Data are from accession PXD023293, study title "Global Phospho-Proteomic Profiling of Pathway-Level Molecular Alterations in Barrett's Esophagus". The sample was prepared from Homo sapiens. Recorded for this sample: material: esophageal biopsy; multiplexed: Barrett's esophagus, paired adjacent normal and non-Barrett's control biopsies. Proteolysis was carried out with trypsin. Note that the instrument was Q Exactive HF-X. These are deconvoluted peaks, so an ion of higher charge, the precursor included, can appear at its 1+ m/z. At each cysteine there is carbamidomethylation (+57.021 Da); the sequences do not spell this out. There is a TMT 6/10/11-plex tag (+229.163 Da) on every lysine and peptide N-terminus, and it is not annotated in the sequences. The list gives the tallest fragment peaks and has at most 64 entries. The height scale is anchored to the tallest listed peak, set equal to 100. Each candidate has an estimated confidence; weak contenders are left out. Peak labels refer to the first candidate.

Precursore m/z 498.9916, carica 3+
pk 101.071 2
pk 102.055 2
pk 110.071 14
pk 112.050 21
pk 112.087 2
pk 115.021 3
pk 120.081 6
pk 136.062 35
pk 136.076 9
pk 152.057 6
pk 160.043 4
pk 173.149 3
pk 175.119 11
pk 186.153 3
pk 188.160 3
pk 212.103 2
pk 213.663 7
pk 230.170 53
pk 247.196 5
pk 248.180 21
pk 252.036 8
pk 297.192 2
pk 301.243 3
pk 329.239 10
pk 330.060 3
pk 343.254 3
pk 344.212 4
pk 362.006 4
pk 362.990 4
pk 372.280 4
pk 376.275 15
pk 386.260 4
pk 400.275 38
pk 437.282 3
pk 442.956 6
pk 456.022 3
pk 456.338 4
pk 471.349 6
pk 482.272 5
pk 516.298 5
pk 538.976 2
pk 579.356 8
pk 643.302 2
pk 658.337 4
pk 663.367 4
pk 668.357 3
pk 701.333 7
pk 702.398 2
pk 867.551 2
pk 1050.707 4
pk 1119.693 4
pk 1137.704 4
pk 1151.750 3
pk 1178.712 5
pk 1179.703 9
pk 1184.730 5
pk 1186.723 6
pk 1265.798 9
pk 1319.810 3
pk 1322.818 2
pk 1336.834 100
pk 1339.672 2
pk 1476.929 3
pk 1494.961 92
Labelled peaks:
prec	1494.961
tag ion	230.170
y1	376.275
Imm-F	120.081
b3	516.298
b1	344.212
b6	1119.693
y5	1050.707
b4	663.367
y6	1151.750
Rank 1: NTAFVKK
P(correct): 90%
Not ruled out: none
PTMs: only the fixed ones
Chemical formula: C61[13C]12H122N13[15N]3O16
Theoretical neutral mass: 1493.9538 Da
Error: -0.6 ppm
Matched intensity: 30%
Backbone bonds with an ion: 5 of 6
From protein: Regulator of nonsense transcripts 2 (UPF2, Q9HAU5)
Position in protein: 171-177
Observed mass: 1493.953 Da
Residues whose order the peaks leave open: V5-K6